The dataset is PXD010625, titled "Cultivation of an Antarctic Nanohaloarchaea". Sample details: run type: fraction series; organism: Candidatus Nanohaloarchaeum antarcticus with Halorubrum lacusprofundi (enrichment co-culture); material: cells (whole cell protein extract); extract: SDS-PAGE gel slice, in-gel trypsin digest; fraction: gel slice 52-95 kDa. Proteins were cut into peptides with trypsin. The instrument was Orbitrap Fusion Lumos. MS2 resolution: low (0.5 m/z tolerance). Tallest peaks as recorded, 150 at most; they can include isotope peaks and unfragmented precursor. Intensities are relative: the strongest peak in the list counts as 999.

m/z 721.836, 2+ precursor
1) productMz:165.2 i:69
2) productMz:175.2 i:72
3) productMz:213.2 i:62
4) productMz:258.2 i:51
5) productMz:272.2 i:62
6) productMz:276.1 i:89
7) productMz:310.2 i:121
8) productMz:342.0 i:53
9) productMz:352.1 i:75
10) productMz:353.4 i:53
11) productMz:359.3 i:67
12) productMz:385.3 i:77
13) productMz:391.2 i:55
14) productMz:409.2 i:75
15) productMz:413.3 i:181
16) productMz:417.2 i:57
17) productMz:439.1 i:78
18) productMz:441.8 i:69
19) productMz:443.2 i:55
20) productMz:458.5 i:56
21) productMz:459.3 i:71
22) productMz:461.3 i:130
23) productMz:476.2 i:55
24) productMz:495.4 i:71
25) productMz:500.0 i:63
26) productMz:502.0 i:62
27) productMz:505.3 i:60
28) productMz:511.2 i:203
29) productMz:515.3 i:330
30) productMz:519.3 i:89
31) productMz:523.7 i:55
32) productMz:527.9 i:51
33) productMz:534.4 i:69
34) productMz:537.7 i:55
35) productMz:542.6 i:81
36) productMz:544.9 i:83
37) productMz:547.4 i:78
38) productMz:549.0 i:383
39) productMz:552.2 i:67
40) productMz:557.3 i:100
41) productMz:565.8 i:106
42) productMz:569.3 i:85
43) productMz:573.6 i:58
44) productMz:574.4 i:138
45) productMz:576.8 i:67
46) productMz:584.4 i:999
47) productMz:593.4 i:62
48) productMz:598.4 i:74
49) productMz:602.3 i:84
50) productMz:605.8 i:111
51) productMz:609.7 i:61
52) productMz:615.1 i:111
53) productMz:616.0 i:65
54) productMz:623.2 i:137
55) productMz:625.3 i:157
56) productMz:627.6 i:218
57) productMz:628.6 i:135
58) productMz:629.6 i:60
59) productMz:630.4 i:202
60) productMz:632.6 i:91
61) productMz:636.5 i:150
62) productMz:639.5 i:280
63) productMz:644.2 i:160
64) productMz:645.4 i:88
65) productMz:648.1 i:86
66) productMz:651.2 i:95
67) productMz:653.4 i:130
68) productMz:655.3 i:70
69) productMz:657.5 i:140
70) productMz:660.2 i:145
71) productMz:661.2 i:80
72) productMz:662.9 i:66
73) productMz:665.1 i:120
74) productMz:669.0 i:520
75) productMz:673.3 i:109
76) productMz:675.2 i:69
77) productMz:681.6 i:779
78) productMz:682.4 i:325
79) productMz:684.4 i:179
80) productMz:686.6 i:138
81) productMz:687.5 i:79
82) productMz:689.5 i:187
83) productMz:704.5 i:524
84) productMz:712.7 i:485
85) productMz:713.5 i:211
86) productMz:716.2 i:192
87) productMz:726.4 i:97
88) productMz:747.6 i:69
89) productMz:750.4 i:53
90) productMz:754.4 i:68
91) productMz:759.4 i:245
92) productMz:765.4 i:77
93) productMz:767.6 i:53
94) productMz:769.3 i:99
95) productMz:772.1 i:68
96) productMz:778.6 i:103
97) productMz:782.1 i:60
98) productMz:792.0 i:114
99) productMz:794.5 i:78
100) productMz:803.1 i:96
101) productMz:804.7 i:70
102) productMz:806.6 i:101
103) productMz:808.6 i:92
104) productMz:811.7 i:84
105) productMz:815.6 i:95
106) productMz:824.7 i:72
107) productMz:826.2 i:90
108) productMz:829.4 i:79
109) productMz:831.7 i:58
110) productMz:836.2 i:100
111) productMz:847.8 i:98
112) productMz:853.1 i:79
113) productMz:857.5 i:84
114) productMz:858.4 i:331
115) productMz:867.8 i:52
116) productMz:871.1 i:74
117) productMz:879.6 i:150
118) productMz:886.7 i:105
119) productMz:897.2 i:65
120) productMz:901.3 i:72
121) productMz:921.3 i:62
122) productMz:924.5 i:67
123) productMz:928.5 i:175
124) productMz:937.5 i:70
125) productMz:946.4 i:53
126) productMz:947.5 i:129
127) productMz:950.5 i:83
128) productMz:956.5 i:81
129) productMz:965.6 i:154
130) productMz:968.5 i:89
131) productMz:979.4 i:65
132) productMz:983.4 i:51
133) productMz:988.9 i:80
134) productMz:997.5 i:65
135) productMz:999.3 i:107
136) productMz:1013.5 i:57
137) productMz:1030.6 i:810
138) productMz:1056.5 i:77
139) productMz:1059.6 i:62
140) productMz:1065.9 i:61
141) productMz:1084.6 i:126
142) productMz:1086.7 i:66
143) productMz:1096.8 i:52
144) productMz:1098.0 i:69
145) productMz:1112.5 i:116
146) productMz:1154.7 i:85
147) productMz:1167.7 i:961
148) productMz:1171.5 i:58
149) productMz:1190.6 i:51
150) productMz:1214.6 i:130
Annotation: y1 = 175.2, b2-H2O = 258.2, y2 = 272.2, b2 = 276.1, y3 = 359.3, a3 = 385.3, b3 = 413.3, y4 = 458.5, y5 = 515.3, a4 = 557.3, y10 2+ = 584.4, y6 = 630.4, b5 = 684.4, p-H2O 2+ = 712.7, y7 = 759.4, y8 = 858.4, b7 = 928.5, y9 = 1030.6, a9 = 1056.5, b9 = 1084.6, y10 = 1167.7, b10 = 1171.5
Potential peptides: {"FQHD(+57.02)VEDGVSPR": "90%"}
Formula: C61H91N19O22
Calculated monoisotopic mass: 1441.6586 Da
Share of listed intensity explained: 30%
Backbone bonds with an ion: 10 of 11
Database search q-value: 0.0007
Measured neutral mass: 1441.657 Da
Stretches of unproven order: F1-Q2